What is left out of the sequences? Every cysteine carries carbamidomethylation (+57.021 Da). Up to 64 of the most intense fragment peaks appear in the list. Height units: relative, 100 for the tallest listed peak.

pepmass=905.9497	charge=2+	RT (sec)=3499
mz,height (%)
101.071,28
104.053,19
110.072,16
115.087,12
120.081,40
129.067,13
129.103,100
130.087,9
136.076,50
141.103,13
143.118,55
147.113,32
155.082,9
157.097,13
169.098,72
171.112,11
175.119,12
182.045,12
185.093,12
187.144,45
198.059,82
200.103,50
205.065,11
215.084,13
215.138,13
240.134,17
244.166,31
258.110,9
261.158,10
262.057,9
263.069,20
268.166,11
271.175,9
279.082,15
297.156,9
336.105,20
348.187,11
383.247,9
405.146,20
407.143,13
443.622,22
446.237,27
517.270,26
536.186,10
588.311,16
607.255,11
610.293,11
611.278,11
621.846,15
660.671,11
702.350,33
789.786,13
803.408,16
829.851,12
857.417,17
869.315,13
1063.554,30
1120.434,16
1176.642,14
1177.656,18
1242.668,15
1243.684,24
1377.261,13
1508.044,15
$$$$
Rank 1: MM(ox)GAEVLFLTNAAGGANK, high; alternatively M(ox)MGAEVLFLTNAAGGANK, very low
Localization is not certain.
Modifications: oxidation on M2 | Chemical formula: C77H127N21O25S2 | Monoisotopic mass: 1809.8753 Da | Matched intensity: 38% | Protein: Purine nucleoside phosphorylase (HMPREF9195_00409, A0AA87TFM3) | Residues: 102-119 | Neutral mass: 1809.885 Da | Residues whose order the peaks leave open: M1-M2, F8-L9, G14-A16
What each peak is for the first candidate: 129.103 = y1-H2O, 200.103 = int. AAG, 120.081 = imm F, 702.350 = y8, 147.113 = y1, 1063.554 = y11, 446.237 = y5, 517.270 = y6, 405.146 = int. M(ox)GAE, 336.105 = b3, 104.053 = imm M, 803.408 = y9, 588.311 = y7, 279.082 = b2, 1176.642 = y12, 407.143 = b4, 215.084 = b2-CH4SO, 261.158 = y2, 536.186 = b5, 130.087 = y1-NH3, 258.110 = int. GAE

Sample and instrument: Conditions of this sample: material: cell pellet. Enzyme used for proteolysis: trypsin. The mass spectrometer used for acquisition was Q Exactive.